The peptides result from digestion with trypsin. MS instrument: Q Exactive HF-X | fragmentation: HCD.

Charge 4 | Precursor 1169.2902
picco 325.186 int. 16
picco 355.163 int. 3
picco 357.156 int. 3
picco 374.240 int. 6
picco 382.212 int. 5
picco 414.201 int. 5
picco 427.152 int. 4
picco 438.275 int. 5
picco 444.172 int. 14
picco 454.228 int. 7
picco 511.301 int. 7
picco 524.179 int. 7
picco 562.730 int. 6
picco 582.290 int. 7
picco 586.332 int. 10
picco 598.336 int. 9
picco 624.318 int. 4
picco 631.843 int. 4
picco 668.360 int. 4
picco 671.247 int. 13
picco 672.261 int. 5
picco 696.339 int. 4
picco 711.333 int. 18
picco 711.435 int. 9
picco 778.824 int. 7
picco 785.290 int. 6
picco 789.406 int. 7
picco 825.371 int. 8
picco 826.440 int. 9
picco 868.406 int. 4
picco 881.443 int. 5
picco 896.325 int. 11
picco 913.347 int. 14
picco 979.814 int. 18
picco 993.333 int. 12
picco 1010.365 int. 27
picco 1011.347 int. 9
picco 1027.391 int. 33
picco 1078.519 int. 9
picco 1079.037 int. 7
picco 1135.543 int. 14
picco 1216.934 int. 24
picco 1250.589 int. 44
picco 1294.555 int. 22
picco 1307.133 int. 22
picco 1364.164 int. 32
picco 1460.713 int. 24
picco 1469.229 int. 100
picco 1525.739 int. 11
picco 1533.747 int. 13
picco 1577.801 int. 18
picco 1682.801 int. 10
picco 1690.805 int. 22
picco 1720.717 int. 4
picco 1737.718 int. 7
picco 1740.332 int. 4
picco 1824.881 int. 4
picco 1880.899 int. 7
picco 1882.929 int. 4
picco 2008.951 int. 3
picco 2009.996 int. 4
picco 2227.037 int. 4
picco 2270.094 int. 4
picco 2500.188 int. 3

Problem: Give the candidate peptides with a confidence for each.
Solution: YDMNFNQNPAVGEQEPINLTENFQSTDYKESLMDLSHLNK
Match probability: 99%
Competing matches: none in contention

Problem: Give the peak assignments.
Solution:
- 325.186: PIN internal
- 355.163: QEP internal
- 374.240: y3
- 382.212: NPAV internal
- 414.201: VGEQ internal
- 438.275: PINL internal
- 444.172: GEQE internal
- 454.228: EPIN internal
- 511.301: y4
- 524.179: b4
- 582.290: PAVGEQ internal
- 598.336: y5
- 668.360: PINLTE internal
- 671.247: b5
- 785.290: b6
- 789.406: y13^2
- 826.440: y7
- 896.325: b7-17
- 913.347: b7
- 979.814: y25^3
- 1010.365: b8-17
- 1027.391: b8
- 1078.519: y18^2
- 1135.543: y19^2
- 1250.589: y21^2
- 1294.555: b11
- 1307.133: y22^2
- 1364.164: y23^2
- 1460.713: y25-17^2
- 1469.229: y25^2
- 1533.747: y26^2
- 1577.801: y13
- 1690.805: y29^2
- 1720.717: b15-17
- 1737.718: b15
- 1740.332: y30^2
- 1880.899: y16
- 2008.951: y17
- 2270.094: y19
- 2500.188: y21

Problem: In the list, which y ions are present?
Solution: y3, y4, y5, y7, y13, y16, y17, y18, y19, y21, y22, y23, y25, y26, y29 and y30.